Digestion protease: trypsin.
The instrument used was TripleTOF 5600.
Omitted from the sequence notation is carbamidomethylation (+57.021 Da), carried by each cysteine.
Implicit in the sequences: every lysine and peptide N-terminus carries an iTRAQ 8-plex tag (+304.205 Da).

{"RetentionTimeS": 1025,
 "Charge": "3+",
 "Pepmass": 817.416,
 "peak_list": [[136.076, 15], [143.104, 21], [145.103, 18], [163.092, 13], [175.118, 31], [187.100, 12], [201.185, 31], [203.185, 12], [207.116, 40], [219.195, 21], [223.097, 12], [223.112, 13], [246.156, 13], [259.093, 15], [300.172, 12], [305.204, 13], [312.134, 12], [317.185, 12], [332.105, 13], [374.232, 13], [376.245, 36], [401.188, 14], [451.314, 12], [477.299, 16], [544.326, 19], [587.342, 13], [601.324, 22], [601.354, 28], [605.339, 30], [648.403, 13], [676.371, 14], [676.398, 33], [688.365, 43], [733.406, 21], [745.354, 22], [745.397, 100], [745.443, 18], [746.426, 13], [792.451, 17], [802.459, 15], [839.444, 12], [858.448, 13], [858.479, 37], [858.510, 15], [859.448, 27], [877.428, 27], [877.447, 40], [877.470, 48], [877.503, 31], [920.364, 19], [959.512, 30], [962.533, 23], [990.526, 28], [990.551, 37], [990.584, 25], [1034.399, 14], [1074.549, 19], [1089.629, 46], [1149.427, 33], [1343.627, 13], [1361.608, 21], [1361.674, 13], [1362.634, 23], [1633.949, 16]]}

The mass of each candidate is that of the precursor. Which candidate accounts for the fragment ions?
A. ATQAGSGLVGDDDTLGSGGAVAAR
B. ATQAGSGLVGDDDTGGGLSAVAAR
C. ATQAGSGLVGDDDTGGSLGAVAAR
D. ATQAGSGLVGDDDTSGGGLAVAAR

Chosen: A (ATQAGSGLVGDDDTLGSGGAVAAR). Series b and y, matched ions: 17 for A, 13 for B, 14 for C and 13 for D.

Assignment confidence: 99%
Annotated peaks:
175.118 → y1+
246.156 → y2+
300.172 → y3-NH3+
376.245 → b1+
477.299 → b2+
544.326 → y6+
587.342 → b3-H2O+
601.354 → y7+
676.398 → b4+
688.365 → y8+
733.406 → b5+
745.397 → y9+
858.479 → y10+
859.448 → b7-H2O+
877.470 → b7+
959.512 → y11+
990.551 → b8+
1074.549 → y12+
1089.629 → b9+
1343.627 → y15-H2O+
1361.608 → y15+